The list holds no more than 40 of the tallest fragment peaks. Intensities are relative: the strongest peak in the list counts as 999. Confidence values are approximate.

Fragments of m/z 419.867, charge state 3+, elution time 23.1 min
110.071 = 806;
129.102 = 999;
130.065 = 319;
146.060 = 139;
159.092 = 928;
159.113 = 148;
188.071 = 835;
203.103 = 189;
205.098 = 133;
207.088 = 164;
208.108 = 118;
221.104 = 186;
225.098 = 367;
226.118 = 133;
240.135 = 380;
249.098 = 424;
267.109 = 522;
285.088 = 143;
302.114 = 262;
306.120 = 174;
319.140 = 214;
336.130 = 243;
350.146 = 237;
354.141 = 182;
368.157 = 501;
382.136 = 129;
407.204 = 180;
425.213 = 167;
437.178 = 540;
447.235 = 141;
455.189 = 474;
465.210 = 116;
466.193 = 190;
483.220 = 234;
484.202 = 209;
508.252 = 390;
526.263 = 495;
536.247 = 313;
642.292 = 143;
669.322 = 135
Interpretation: TEHSVQEKNW (99%)
Modified residues: none; Share of listed intensity explained: 41%; Backbone bonds with an ion: 5 of 9; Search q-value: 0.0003; Organism: Homo sapiens; Neutral mass: 1256.579 Da
Peak identities:
- 110.071: Imm-H
- 159.092: Imm-W
- 203.103: a2
- 205.098: y1
- 302.114: y2-NH3
- 319.140: y2
- 336.130: internal EHS-H2O
- 350.146: b3-H2O
- 354.141: internal EHS
- 368.157: b3
- 437.178: b4-H2O
- 447.235: y3
- 455.189: b4
- 536.247: b5-H2O

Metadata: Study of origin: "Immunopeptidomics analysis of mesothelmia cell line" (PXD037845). Sample organism: Homo sapiens. The peptides were analyzed without enzymatic digestion. Run on Orbitrap Fusion.